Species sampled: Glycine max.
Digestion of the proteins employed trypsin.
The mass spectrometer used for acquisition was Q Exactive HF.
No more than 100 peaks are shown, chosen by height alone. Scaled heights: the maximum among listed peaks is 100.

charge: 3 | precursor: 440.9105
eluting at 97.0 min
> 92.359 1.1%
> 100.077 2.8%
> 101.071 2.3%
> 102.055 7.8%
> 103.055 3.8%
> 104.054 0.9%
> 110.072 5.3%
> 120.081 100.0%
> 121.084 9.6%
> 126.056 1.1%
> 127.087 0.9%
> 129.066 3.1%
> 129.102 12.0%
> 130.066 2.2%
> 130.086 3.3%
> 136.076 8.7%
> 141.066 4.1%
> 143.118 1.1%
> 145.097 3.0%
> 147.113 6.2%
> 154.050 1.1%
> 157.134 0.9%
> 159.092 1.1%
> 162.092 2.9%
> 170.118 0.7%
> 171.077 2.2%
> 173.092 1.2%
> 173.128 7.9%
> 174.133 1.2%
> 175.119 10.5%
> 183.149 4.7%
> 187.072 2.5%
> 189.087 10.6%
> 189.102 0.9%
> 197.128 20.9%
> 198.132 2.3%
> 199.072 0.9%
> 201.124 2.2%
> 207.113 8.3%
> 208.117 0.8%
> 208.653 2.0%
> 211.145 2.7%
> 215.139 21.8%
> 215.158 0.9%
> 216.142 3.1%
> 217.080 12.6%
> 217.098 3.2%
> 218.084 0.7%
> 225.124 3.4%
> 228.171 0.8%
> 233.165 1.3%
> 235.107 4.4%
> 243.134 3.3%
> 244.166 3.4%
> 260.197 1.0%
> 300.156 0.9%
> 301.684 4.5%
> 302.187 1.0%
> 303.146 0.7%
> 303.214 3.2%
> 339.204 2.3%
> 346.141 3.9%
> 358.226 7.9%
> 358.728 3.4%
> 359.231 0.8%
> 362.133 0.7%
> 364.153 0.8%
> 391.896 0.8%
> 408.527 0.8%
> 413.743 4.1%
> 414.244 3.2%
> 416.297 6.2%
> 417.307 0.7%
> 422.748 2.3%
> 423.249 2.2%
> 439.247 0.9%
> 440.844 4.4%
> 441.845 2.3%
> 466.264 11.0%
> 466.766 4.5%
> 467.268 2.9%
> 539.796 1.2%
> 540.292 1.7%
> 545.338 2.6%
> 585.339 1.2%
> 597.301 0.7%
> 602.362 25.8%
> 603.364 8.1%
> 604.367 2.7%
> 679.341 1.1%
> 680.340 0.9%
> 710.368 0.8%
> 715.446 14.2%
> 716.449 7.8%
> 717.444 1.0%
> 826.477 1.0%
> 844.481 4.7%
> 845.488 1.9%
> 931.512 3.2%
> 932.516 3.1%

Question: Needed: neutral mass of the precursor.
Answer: It is 1319.710 Da, since (m/z − 1.00728) × 3 gives that value.

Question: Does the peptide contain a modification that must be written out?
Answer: Modifications to report: none.

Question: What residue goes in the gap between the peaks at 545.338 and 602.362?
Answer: The residue mass of glycine (G) is 57.021, which matches the gap of 57.024.

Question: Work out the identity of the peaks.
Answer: 120.081: imm. F, 602.362: y5, 215.139: a2, 715.446: y6, 217.080: int(SE), 466.264: y8 2+, 189.087: int(SE-CO), 175.119: y1, 121.084: imm. F 13C, 207.113: int(FS-CO), 603.364: y5 13C, 358.226: y6 2+, 102.055: a1, 716.449: y6 13C, 416.297: y3, 844.481: y7, 466.766: y8 2+ 13C, 301.684: y5 2+, 235.107: int(FS), 413.743: y7-H2O 2+, 225.124: b2-H2O, 358.728: y6 2+ 13C, 243.134: b2, 303.214: y2, 414.244: y7-H2O 2+ 13C, 931.512: y8, 217.098: int(FS-H2O), 216.142: a2 13C, 932.516: y8 13C, 467.268: y8 2+ 13C2, 604.367: y5 13C2, 545.338: y4, 187.072: int(GE), 422.748: y7 2+, 423.249: y7 2+ 13C, 208.653: y3 2+, 845.488: y7 13C, 539.796: y9 2+, 585.339: y5-NH3, 826.477: y7-H2O, 302.187: y5 2+ 13C, 300.156: int(ELG), 199.072: int(SE-H2O), 208.117: int(FS-CO) 13C, 359.231: y6 2+ 13C2, 218.084: int(SE) 13C

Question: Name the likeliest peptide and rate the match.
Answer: ELFSELGELKR (confidence 99%)

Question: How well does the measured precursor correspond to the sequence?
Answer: Calculated m/z 440.9101 implies an error of +0.9 ppm.

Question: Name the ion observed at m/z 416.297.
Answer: It is y3 at m/z 416.297: the last 3 residues (LKR), charge 1+.

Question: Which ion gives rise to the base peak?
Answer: Identity of m/z 120.081: imm. F - the immonium ion of phenylalanine.